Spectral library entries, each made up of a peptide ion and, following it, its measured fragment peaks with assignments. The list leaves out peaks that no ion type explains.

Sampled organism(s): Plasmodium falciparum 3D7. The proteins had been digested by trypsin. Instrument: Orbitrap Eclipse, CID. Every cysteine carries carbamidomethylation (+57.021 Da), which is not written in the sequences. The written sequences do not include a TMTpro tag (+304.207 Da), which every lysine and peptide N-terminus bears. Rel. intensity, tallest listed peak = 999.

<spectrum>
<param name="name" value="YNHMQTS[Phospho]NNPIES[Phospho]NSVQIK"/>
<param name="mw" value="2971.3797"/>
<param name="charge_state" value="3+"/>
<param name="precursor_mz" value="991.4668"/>
<mz_array>1498.785 1474.611 1400.810 1376.638 1261.545 1212.552 1205.005 1190.671 1159.607 1131.965 1079.524 1061.630 978.480 941.912 907.400 878.566 858.409 850.419 842.878 793.889 791.531 749.896 737.810 719.380 700.908 692.464 688.820 675.438 564.404 489.743 451.321</mz_array>
<intensity_array>220 374 233 143 354 293 295 502 235 353 127 285 398 144 532 288 161 259 318 187 337 357 386 220 376 678 131 269 517 179 999</intensity_array>
<ion>"y10" "b9" "y10-H3PO4" "b9-H3PO4" "b18 2+" "b18-H3PO4 2+" "b17 2+" "y8-H3PO4" "y7" "b16-H2O 2+" "b6" "y7-H3PO4" "b5" "b13-H3PO4 2+" "b12 2+" "y5" "b12-H3PO4 2+" "b4" "b11 2+" "b11-H3PO4 2+" "y4" "y10 2+" "b9 2+" "b3" "y10-H3PO4 2+" "y3" "b9-H3PO4 2+" "y3-NH3" "y2" "b5 2+" "y1"</ion>
</spectrum>
ID confidence: 0.90

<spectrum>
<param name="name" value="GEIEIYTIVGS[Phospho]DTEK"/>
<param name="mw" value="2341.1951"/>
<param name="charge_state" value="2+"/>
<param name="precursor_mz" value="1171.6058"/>
<mz_array>1511.824 1496.718 1399.746 1398.744 1334.658 1333.658 1322.751 1236.683 1235.680 1223.685 1206.677 1205.674 1135.636 1134.631 1093.592 1092.592 1021.548 1020.457 1009.552 922.480 865.458 846.489 796.438 733.405 681.410 604.363 491.278 451.320</mz_array>
<intensity_array>84 85 470 284 90 82 529 313 251 207 638 461 139 113 362 342 754 123 559 999 135 644 132 542 463 159 185 365</intensity_array>
<ion>"y11-H3PO4" "y10" "y10-H3PO4 M+1" "y10-H3PO4" "y9 M+1" "y9" "b9" "y9-H3PO4 M+1" "y9-H3PO4" "b8" "b8-H2O M+1" "b8-H2O" "y8-H3PO4 M+1" "y8-H3PO4" "b7-H2O M+1" "b7-H2O" "y7-H3PO4" "y6" "b6" "y6-H3PO4" "y5-H3PO4" "b5" "y4" "b4" "y3" "b3" "b2" "y1"</ion>
</spectrum>
ID confidence: 0.99

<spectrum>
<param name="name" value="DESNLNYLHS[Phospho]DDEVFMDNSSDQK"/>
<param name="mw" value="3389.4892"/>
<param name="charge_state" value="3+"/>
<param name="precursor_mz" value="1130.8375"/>
<mz_array>1604.758 1603.755 1474.714 1375.648 1253.633 1228.579 1205.005 1156.512 1156.011 1140.551 1080.513 1032.976 1020.950 1020.450 1008.933 1008.431 982.513 977.487 958.898 910.410 909.908 894.376 868.470 863.445 845.387 837.366 836.865 788.375 787.874 781.439 750.359 695.850 579.379 562.353 451.320 420.242</mz_array>
<intensity_array>296 236 275 918 854 535 218 652 254 390 219 237 405 203 764 459 999 526 390 336 249 399 365 219 278 244 178 196 180 275 270 176 607 236 379 253</intensity_array>
<ion>"y11 M+1" "y11" "y10" "y9" "b8" "y8" "b17 2+" "b17-H3PO4 2+ M+1" "b17-H3PO4 2+" "b7" "y7-NH3" "b15-H3PO4 2+" "y15-H3PO4 2+ M+1" "y15-H3PO4 2+" "b14 2+ M+1" "b14 2+" "y6" "b6" "b13 2+" "b13-H3PO4 2+ M+1" "b13-H3PO4 2+" "b12 2+" "y5" "b5" "b12-H3PO4 2+" "b11 2+ M+1" "b11 2+" "b11-H3PO4 2+ M+1" "b11-H3PO4 2+" "y4" "b4" "b9 2+" "y2" "y2-NH3" "y1" "b1"</ion>
</spectrum>
ID confidence: 0.99

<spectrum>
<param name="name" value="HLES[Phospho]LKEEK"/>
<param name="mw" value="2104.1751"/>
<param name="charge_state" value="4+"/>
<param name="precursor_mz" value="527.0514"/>
<mz_array>783.473 726.932 711.403 709.406 698.895 691.395 684.400 662.411 649.909 627.900 580.364 571.358 562.353 555.359 552.295 509.282 466.267 451.321 442.274 433.757 414.279 377.215 346.201 342.704 305.215 278.183 221.640</mz_array>
<intensity_array>47 235 198 789 44 162 58 535 83 218 686 999 249 136 356 631 809 902 964 473 60 624 54 663 84 128 62</intensity_array>
<ion>"y8-H3PO4 2+" "y7-H3PO4 2+" "y6 2+" "y3" "b6 2+" "y3-H2O" "b3" "y6-H3PO4 2+" "b6-H3PO4 2+" "y5 2+" "y2" "y4 2+" "y2-H2O" "b2" "b8 3+" "b7 3+" "b6 3+" "y1" "b1" "b5-H3PO4 2+" "a1" "b4-H3PO4 2+" "y3-H2O 2+" "b3 2+" "intact tag" "b2 2+" "b1 2+"</ion>
</spectrum>
ID confidence: 0.99

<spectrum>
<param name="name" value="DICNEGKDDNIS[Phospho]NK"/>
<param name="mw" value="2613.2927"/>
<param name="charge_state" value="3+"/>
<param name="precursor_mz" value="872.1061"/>
<mz_array>1091.566 1074.523 1049.050 1034.012 1033.510 976.534 959.497 941.978 936.444 885.938 885.436 861.514 828.916 828.419 819.908 807.402 791.452 790.950 771.403 770.902 747.470 713.889 713.388 634.386 565.364 533.327 451.321 420.242</mz_array>
<intensity_array>71 78 112 163 73 205 128 124 258 160 102 420 999 757 75 105 271 177 630 467 128 120 108 244 194 85 180 291</intensity_array>
<ion>"y7-H3PO4" "y6" "y13-H3PO4 2+" "b13-H3PO4 2+ M+1" "b13-H3PO4 2+" "y6-H3PO4" "y5" "b11 2+" "b5" "b10 2+ M+1" "b10 2+" "y5-H3PO4" "b9 2+ M+1" "b9 2+" "b9-NH3 2+" "b4" "y9-H3PO4 2+ M+1" "y9-H3PO4 2+" "b8 2+ M+1" "b8 2+" "y4-H3PO4" "b7 2+ M+1" "b7 2+" "y3-H3PO4" "y2" "b2" "y1" "b1"</ion>
</spectrum>
ID confidence: 0.99

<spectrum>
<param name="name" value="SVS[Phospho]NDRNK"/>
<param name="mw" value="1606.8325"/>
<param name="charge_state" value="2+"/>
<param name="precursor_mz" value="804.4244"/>
<mz_array>1118.627 1019.557 950.535 887.380 836.500 795.413 789.407 721.464 704.438 674.382 565.363 560.336 491.314 451.319 392.248 305.214</mz_array>
<intensity_array>149 477 211 177 85 319 583 999 79 83 147 257 133 434 162 128</intensity_array>
<ion>"y7-H3PO4" "y6-H3PO4" "y5" "b5" "y4" "precursor-H2O 2+" "b5-H3PO4" "y3" "y3-NH3" "b4-H3PO4" "y2" "b3-H3PO4" "b2" "y1" "b1" "intact tag"</ion>
</spectrum>
ID confidence: 0.99